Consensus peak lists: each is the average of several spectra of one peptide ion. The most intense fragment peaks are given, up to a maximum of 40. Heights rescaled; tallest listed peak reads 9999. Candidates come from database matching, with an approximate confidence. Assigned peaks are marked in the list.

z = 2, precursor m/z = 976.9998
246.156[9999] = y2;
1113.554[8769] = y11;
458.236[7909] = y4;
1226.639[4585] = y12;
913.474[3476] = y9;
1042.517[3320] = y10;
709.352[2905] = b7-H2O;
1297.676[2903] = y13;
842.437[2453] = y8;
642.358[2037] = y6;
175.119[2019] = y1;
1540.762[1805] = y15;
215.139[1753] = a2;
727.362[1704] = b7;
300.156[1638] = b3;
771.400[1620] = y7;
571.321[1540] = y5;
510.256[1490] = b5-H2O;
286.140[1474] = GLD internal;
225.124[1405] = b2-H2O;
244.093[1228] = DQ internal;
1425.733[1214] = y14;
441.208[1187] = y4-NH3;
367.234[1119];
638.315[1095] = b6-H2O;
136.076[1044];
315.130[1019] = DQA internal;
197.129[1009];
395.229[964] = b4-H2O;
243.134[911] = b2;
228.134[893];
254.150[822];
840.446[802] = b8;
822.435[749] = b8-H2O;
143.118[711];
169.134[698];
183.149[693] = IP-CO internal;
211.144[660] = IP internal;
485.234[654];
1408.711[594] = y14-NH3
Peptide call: ELGLDQAIAEAAEAIPDAR [almost certain, 99%]
Mods: none; Explained intensity: 92%; Backbone bonds with an ion: 16 of 18; Source protein: Protein phosphatase CheZ (cheZ, P0A9H9); Position in protein: 34-52; Taxon: Escherichia coli; Residues the ladder does not order: E1-L2, P16-D17

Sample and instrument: Species of origin: Escherichia coli. The method of fragmentation was HCD.